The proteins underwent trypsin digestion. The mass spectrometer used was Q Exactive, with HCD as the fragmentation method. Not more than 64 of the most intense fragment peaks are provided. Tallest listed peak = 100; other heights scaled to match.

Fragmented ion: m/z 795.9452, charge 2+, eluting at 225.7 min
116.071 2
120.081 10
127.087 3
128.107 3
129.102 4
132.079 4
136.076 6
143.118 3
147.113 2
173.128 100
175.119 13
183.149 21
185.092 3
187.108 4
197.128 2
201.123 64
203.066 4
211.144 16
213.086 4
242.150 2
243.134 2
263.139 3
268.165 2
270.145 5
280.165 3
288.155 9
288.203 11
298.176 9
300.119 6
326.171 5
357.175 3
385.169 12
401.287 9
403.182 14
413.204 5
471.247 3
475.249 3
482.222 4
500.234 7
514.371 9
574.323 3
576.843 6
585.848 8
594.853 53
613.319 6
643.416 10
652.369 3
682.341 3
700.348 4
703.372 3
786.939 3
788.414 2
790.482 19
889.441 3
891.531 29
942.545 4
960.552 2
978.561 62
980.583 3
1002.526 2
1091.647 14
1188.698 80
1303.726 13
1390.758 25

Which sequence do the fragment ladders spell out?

The precursor m/z of 795.9452 at charge 2+ translates to a neutral mass of 1589.876 Da.

Series: y; read from: C-terminus; start: water plus a proton (19.018):
y1 175.119: +156.101 = R
y2 288.203: +113.084 = L/I
y3 401.287: +113.084 = L/I
y4 514.371: +113.084 = L/I
y5 643.416: +129.045 = E
y6 790.482: +147.066 = F
y7 891.531: +101.049 = T
y8 978.561: +87.030 = S
y9 1091.647: +113.086 = L/I
y10 1188.698: +97.051 = P
y11 1303.726: +115.028 = D
y12 1390.758: +87.032 = S
Mass difference, last y ion to MH+: 200.13 = a gap, perhaps L/I + S, or T + V

b ions read from the N-terminal end; the starting point is a proton (1.007):
b2 201.123: +200.116 = a gap, perhaps L/I + S, or T + V
b3 288.155: +87.032 = S
b4 403.182: +115.027 = D
b5 500.234: +97.052 = P
b6 613.319: +113.085 = L/I
b7 700.348: +87.029 = S

Together the steps give <gap 200.116>SDPLSTFELLLR, with each open stretch written as its mass. Read L as L or I.

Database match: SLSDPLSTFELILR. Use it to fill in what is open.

- SL: calculated 200.116, observed 200.116
Its calculated mass is 1589.866 Da, and the precursor gives 1589.876.

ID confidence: 90%
Assignments: imm. F at 120.081, a2+ at 173.128, y1+ at 175.119, internal-PL-CO at 183.149, internal-DP-CO at 185.092, b2+ at 201.123, internal-SD at 203.066, internal-PL at 211.144, internal-DP at 213.086, internal-EL at 243.134, b3-H2O+ at 270.145, internal-PLS-H2O at 280.165, b3+ at 288.155, y2+ at 288.203, internal-PLS at 298.176, internal-SDP at 300.119, internal-DPL at 326.171, b4-H2O+ at 385.169, y3+ at 401.287, b4+ at 403.182, internal-LSDP at 413.204, b5-H2O+ at 482.222, b5+ at 500.234, y4+ at 514.371, y10-H2O++ at 585.848, y10++ at 594.853, b6+ at 613.319, y5+ at 643.416, y11++ at 652.369, b7-H2O+ at 682.341, b7+ at 700.348, precursor-H2O++ at 786.939, y6+ at 790.482, y7+ at 891.531, y8-H2O+ at 960.552, y8+ at 978.561, y9+ at 1091.647, y10+ at 1188.698, y11+ at 1303.726, y12+ at 1390.758